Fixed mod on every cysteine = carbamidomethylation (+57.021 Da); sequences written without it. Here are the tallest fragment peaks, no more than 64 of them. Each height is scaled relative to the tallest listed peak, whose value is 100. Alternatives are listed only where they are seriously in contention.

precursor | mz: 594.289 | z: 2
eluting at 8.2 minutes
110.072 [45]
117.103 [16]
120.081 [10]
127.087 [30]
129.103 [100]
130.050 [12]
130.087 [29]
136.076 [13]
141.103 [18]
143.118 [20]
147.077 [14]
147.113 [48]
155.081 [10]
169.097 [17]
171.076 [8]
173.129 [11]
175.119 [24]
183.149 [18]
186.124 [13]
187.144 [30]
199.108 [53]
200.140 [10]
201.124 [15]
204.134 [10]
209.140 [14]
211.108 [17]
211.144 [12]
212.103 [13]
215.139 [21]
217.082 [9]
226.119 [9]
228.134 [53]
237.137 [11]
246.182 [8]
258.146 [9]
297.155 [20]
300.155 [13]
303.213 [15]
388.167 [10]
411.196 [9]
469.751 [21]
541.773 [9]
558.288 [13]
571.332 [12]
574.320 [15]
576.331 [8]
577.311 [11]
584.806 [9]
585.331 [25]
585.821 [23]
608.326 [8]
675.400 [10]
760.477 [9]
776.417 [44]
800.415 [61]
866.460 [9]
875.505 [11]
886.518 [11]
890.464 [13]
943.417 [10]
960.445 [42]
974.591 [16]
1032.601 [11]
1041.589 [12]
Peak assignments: 147.113: y1 +K; 574.320: y5; 800.415: y7 +PE; 960.445: y8 +C; 228.134: b2 +VQ; 388.167: b3 +C; 129.103: y1-H2O; 130.087: y1-NH3; 258.146: y2-NH3; 943.417: y8-NH3; 211.108: b2-NH3; 200.140: a2; 300.155: int(GEL)
Potential peptides:
1) VQCPEGELQK (favoured, 80%)

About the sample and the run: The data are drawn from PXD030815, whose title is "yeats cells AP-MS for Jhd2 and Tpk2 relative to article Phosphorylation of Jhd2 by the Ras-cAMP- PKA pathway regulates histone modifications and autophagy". The sample analysed here came from Saccharomyces cerevisiae. Conditions of this sample: material: affinity-purified protein complexes from cell lysate; medium: YPD rich medium; time: grown to OD600 1.0; extract: anti-FLAG or IgG bead affinity purification, on-bead trypsin digest. Enzyme used for proteolysis: trypsin. Recorded with HCD fragmentation (instrument: Q Exactive HF).